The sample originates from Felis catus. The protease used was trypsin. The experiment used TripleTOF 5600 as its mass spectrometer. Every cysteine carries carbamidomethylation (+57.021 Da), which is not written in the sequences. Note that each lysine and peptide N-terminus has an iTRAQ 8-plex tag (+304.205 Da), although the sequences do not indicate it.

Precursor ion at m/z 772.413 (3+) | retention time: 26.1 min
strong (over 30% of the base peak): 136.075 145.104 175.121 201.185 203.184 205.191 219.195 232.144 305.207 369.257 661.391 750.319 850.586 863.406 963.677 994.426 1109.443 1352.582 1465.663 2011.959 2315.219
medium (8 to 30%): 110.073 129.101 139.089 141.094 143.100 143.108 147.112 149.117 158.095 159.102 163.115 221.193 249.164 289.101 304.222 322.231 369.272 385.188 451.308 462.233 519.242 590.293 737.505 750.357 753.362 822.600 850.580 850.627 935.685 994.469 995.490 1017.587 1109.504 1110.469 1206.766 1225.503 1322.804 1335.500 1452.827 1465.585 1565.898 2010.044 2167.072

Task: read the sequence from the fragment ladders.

The precursor sits at m/z 772.413 with charge 3+, so the neutral mass is 2314.217 Da.

y series | from C-terminus | start H2O + H+ (19.018):
y1 175.121: +156.103 = R
y2 232.144: +57.023 = G
y4 462.233: +230.089 = a gap that fits E + T, or M + V (order open)
y5 519.242: +57.009 = G
y6 590.293: +71.051 = A
y7 750.319: +160.026 = C(+57.02)
y8 863.406: +113.087 = L/I
From the end of the y ladder to the whole peptide (MH+): 1451.82 = a gap that this step does not resolve

With a proton (1.007) as the starting point, the b ladder from the N-terminus reads:
b1 737.505: +736.498 = K(+304.21) with the terminal +304.21
b2 850.586: +113.081 = L/I
b3 963.677: +113.091 = L/I
b5 1206.766: +243.089 = a gap that fits D + Q, or E + N, or G + W (order open)
b7 1452.827: +246.061 = a gap that fits D + M (order open)
b8 1565.898: +113.071 = L/I

So far the sequence reads KLL<gap 243.089><gap 246.061>LCAG<gap 230.089>GR, with masses in place of the unread parts. L stands for leucine or isoleucine, which have the same mass.

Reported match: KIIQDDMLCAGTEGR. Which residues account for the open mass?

243.089 Da is QD, whose residues add up to 243.086.
246.061 Da is DM, whose residues add up to 246.067.
230.089 Da is TE, whose residues add up to 230.090.
Whole peptide: calculated 2314.223 Da, measured 2314.217.

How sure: 99%
Fragment assignments:
158.095,y1-NH3
175.121,y1
232.144,y2
369.257,b1(2+)
462.233,y4
519.242,y5
590.293,y6
661.391,b6(2+)
737.505,b1
750.319,y7
822.600,a2
850.586,b2
863.406,y8
935.685,a3
963.677,b3
994.426,y9
1206.766,b5
1352.582,y12
1452.827,b7
1465.663,y13
1565.898,b8
2315.219,parent